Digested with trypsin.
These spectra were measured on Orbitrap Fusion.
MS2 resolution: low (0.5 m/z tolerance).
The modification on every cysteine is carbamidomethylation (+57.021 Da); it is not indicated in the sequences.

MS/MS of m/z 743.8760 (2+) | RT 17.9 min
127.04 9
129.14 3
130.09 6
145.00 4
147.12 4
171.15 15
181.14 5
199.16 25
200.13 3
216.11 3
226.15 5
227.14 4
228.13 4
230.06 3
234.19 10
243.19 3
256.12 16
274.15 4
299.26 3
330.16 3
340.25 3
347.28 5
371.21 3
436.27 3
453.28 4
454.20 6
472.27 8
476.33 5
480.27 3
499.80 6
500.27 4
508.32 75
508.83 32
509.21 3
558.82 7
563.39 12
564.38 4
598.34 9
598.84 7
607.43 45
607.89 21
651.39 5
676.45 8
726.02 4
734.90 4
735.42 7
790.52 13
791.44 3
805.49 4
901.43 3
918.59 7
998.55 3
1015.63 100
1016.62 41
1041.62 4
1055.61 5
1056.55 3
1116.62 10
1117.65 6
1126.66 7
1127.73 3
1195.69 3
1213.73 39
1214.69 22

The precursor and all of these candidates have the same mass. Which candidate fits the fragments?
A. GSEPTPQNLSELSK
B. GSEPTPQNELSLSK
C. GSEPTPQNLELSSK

A, namely GSEPTPQNLSELSK. In terms of matched b and y ions, the counts are 18 for A, 16 for B and 16 for C.

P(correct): 0.99
Peak identities:
127.04 b2-18
129.14 y1-18
130.09 y1-17
145.00 b2
147.12 y1
216.11 y2-18
234.19 y2
256.12 b3-18
274.15 b3
347.28 y3
371.21 b4
454.20 b5-18
472.27 b5
476.33 y4
508.32 y9^2
558.82 y10^2
563.39 y5
564.38 y5 13C
598.34 y11-18^2
607.43 y11^2
676.45 y6
734.90 precursor-18^2
790.52 y7
791.44 y7 13C
918.59 y8
998.55 y9-17
1015.63 y9
1016.62 y9 13C
1116.62 y10
1117.65 y10 13C
1195.69 y11-18
1213.73 y11
1214.69 y11 13C